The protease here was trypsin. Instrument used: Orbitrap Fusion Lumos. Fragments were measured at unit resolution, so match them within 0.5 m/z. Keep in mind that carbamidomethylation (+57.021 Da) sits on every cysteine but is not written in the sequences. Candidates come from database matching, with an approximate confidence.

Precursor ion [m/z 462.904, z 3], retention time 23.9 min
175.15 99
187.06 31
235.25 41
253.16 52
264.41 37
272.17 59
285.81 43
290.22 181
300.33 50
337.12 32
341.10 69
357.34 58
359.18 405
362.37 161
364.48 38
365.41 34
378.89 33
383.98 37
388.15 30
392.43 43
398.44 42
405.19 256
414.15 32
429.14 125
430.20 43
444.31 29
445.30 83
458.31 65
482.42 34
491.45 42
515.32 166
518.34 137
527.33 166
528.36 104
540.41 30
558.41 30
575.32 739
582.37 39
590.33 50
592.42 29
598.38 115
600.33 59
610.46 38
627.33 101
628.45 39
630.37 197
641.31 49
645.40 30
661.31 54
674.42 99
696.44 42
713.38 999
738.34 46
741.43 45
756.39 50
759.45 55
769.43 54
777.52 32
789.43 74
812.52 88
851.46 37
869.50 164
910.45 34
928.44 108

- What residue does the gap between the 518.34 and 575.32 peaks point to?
  The difference is 56.98, which corresponds to glycine (G), residue mass 57.02.

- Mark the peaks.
  y1 (175.15), y2 (290.22), y3 (405.19), y4 (518.34), y5 (575.32), y6 (674.42), y7 (789.43), b4 (527.33), b5 (598.38), b6 (713.38), b6++ (357.34), b7 (812.52), b8 (869.50), y2-H2O (272.17), y3-NH3 (388.15), b8-H2O (851.46)

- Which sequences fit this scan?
  LRQEADVGIDDR [0.99]

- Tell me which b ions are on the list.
  b4, b5, b6, b7 and b8.

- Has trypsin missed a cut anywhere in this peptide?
  1, after R2.